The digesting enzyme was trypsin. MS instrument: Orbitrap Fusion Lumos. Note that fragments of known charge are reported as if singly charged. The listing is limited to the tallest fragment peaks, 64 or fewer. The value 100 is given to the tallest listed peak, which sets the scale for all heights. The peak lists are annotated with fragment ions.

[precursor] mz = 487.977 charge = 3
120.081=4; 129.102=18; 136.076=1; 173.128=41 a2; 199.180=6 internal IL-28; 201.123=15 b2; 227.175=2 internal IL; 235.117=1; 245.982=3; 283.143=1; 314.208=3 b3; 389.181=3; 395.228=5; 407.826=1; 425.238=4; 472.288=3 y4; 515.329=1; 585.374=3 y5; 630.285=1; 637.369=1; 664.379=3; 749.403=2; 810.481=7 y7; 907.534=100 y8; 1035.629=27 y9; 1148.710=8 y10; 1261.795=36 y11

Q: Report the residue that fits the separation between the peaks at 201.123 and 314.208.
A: The gap comes to 113.085. The residue that fits is leucine or isoleucine (L/I), residue mass 113.084.

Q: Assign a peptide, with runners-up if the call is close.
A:
* SILIKPPQITVPR (confident, 99%)

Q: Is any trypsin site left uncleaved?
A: No missed sites.

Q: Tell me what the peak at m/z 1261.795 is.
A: You are looking at y11 at m/z 1261.795, which corresponds to the last 11 residues (LIKPPQITVPR), charge 1+.

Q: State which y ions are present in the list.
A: y4, y5, y7, y8, y9, y10 and y11.

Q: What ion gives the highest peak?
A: Ion y8 is the peak at m/z 907.534: the last 8 residues (PPQITVPR), charge 1+.